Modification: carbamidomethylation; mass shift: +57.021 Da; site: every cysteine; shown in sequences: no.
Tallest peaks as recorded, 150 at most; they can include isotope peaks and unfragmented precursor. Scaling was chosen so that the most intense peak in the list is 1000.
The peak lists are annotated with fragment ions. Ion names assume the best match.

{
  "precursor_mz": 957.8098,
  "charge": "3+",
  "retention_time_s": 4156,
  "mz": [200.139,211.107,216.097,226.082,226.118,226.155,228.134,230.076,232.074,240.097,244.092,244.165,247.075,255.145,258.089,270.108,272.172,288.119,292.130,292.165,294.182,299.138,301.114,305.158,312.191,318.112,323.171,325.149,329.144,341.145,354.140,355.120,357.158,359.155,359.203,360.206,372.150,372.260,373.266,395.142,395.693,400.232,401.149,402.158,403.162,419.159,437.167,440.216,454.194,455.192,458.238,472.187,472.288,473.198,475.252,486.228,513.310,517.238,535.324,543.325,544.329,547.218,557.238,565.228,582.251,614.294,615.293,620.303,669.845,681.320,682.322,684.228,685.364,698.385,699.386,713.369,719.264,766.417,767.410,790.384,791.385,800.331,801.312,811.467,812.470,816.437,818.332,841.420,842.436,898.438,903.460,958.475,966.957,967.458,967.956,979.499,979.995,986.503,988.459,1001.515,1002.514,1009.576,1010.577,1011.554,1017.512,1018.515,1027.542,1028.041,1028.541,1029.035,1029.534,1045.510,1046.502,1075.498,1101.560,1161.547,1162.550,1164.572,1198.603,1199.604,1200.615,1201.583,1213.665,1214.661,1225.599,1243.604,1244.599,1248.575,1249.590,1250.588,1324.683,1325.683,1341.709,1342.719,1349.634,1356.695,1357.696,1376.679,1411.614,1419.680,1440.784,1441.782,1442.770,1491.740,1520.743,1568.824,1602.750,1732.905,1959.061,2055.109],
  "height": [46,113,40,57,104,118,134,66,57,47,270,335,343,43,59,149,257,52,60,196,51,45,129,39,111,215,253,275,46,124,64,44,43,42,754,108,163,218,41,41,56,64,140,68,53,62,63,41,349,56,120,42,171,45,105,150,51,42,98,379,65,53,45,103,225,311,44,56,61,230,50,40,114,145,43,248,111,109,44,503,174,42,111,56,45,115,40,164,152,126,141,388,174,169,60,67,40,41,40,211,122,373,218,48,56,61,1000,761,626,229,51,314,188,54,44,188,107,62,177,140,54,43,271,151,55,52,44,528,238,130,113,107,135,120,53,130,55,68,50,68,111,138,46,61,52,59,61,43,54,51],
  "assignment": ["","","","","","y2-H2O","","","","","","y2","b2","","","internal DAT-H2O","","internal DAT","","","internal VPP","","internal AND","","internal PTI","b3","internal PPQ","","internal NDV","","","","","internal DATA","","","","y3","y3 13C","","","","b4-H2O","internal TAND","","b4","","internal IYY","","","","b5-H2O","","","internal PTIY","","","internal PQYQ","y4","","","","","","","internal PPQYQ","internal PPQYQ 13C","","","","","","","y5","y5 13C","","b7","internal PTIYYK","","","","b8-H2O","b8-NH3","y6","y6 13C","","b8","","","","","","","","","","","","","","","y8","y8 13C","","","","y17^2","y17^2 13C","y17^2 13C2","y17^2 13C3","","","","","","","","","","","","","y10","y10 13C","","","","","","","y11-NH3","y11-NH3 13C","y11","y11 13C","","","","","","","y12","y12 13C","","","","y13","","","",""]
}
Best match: MDATANDVPPQYQVQGFPTIYYKPK (0.99)
PTMs: none; Elemental formula: C132H195N31O39S; Precursor mass error: +4.4 ppm; Bond coverage: 15 of 24; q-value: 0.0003; From protein: Protein disulfide-isomerase (DPMN_114495, A0A9D4QRL5); Residues: 419-443; Species: Dreissena polymorpha; Residues whose order the peaks leave open: M1-D2, A5-D7, P9-Y12, G16-F17, P18-T19, P24-K25

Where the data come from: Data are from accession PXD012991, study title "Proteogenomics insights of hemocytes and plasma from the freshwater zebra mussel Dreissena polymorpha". This one is from Dreissena polymorpha. Proteolysis: trypsin. Data acquired on Q Exactive.